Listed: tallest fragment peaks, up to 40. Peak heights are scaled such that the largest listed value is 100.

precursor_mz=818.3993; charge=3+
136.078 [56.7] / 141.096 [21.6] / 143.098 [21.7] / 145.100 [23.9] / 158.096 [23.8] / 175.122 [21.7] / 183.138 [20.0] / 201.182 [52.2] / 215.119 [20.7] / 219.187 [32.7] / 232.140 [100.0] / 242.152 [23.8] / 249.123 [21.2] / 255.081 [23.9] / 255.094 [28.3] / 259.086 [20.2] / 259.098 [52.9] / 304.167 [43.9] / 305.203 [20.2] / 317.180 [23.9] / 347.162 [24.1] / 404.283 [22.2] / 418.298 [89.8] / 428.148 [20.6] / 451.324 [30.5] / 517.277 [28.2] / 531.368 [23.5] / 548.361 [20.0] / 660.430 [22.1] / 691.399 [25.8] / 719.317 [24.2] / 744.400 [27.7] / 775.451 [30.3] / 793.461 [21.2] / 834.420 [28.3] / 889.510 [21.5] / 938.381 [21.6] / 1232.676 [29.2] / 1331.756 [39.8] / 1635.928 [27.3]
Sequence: (+304.21)-ILEDNSEAEYLQNLGLN(+0.98)GR (99%)
Mods: an iTRAQ 8-plex tag on the N-terminus and deamidation on N17
Molecular formula: C98[13C]7H169N28[15N]O38
Calculated mass: 2452.2389 Da
Precursor error: -25.6 ppm
Bond coverage: 10 of 18
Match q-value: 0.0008
Order not shown by the fragments: S6-Q12, N13-L14, G15-L16
Peak labels:
immonium Y 136.078
y1-NH3 158.096
y1 175.122
y2-NH3 215.119
y2 232.140
y3 347.162
b1 418.298
y5 517.277
b2 531.368
b3 660.430
y7 744.400
b4 775.451
b5 889.510

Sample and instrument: The sample is from Arachis hypogaea. Recorded for this sample: run type: fraction series; material: shell; extract: high-pH reversed-phase peptide fraction; itraq channels: mixed treatment conditions. Protease for the digest: trypsin. Measurements were performed with TripleTOF 5600 as the instrument.